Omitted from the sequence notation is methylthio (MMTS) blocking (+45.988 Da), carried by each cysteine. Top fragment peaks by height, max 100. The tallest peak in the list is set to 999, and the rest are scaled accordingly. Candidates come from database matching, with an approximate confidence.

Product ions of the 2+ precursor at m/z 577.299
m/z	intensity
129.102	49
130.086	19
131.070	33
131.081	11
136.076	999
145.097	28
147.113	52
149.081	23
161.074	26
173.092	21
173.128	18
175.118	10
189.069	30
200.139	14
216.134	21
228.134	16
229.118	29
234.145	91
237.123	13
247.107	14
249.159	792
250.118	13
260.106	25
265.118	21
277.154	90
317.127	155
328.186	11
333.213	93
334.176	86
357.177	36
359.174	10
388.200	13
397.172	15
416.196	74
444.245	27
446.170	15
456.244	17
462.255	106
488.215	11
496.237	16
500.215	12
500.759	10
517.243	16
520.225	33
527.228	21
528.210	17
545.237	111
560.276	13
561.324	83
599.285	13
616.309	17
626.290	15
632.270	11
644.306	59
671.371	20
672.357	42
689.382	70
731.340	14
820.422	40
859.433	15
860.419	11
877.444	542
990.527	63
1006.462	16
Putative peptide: YIGMQVEVSK
Assignment confidence: 99%
Molecular formula: C51H84N12O16S | Monoisotopic mass: 1152.5849 Da | Intensity explained: 85% | Protein: non-specific serine/threonine protein kinase (AXG93_2587s1380, A0A176WSA1) | Protein positions: 387-396 | Species: Marchantia polymorpha
Annotation:
129.102	y1-H2O+
130.086	y1-NH3+
136.076	imm(Y)
147.113	y1+
161.074	int. GM-CO
189.069	int. GM
200.139	int. QV-CO
216.134	y2-H2O+
228.134	int. QV
229.118	int. VE
234.145	y2+
249.159	a2+
260.106	int. MQ
277.154	b2+
317.127	int. GMQ
328.186	int. VEV
333.213	y3+
334.176	b3+
357.177	int. QVE
359.174	int. MQV
416.196	int. GMQV
444.245	y4-H2O+
456.244	int. QVEV
462.255	y4+
488.215	int. MQVE
561.324	y5+
671.371	y6-H2O+
672.357	y6-NH3+
689.382	y6+
820.422	y7+
859.433	y8-H2O+
860.419	y8-NH3+
877.444	y8+
990.527	y9+

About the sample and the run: The sample was taken from Marchantia polymorpha. Proteolysis was carried out with trypsin. Fragmentation by HCD; spectra measured on Orbitrap Exploris 480.